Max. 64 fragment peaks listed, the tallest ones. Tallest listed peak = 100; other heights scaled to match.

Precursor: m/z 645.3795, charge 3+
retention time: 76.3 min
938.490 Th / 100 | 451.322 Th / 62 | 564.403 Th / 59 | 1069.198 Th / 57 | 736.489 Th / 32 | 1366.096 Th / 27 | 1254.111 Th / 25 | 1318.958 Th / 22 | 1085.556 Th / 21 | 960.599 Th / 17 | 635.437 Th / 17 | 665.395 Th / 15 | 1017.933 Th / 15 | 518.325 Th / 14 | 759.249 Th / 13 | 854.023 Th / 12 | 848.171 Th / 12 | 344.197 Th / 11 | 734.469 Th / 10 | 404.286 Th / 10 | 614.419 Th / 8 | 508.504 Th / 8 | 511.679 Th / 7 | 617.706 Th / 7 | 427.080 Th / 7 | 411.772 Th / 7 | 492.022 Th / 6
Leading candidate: [TMTpro]-VNFGTDFLTAIK[TMTpro]
Posterior probability: 0.99
PTMs: a TMTpro tag on the N-terminus and a TMTpro tag on K12
Chemical formula: C78[13C]14H146N16[15N]4O24
Monoisotopic mass: 1933.1170 Da
Error: -0.2 ppm
Intensity explained: 55%
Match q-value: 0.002
Protein match: Tubulin-specific chaperone E (TBCE, Q15813)
Species: Homo sapiens
Neutral mass: 1933.117 Da
Interpreted peaks:
404.29 b1
451.32 y1
518.33 b2
564.40 y2
635.44 y3
665.40 b3
736.49 y4
938.49 b6
1085.56 b7

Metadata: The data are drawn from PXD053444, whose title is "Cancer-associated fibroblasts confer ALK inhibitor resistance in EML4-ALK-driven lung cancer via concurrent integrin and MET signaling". This sample is of Homo sapiens origin. Sample conditions: run type: fraction series; extract: whole proteome (no phospho-enrichment); tmt channels: vehicle (DMSO) or ALK inhibitor (AL1), monoculture or coculture with fibroblasts, 4 replicates each; fraction: 02. Peptides were generated by digestion with trypsin. Mass spectrometer used: Q Exactive.